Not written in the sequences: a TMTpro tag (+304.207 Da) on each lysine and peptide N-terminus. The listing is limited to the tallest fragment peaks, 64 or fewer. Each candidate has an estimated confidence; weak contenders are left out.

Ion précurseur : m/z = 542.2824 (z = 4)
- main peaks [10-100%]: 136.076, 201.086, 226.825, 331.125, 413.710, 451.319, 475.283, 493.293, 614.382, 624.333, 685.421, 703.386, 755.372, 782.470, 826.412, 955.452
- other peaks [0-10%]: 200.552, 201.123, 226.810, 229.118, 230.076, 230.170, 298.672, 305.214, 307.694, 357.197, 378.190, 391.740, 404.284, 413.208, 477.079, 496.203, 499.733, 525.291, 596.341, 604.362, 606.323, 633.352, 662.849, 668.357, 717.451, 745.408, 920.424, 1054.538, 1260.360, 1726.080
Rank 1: STMMAEVTDNPAYK 0.99
Molecular formula: C81[13C]14H154N18[15N]4O30S2
Calculated mass: 2165.0994 Da
Share of listed intensity explained: 65%
Organism: Bdellovibrio bacteriovorus
Order not shown by the fragments: S1-T2, V7-N10
Peak assignments:
| m/z | ion |
|---|---|
| 136.076 | immonium Y |
| 201.086 | int AE |
| 201.123 | int VT |
| 229.118 | int EV |
| 230.076 | int DN |
| 305.214 | whole tag |
| 307.694 | y2++ |
| 331.125 | int TDN |
| 391.740 | y4++ |
| 451.319 | y1 |
| 475.283 | b2-H2O |
| 493.293 | b2 |
| 596.341 | a3 |
| 614.382 | y2 |
| 624.333 | b3 |
| 685.421 | y3 |
| 755.372 | b4 |
| 782.470 | y4 |
| 826.412 | b5 |
| 955.452 | b6 |

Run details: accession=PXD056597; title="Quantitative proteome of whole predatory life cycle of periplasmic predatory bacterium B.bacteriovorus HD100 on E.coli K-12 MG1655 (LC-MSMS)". The origin of the sample is Bdellovibrio bacteriovorus HD100. The sample: strain: HD100 and K-12 MG1655; material: cell pellet; genotype: wild type; medium: Ca/HEPES buffer. Proteins were subjected to digestion with trypsin. Note that the instrument was Orbitrap Fusion Lumos.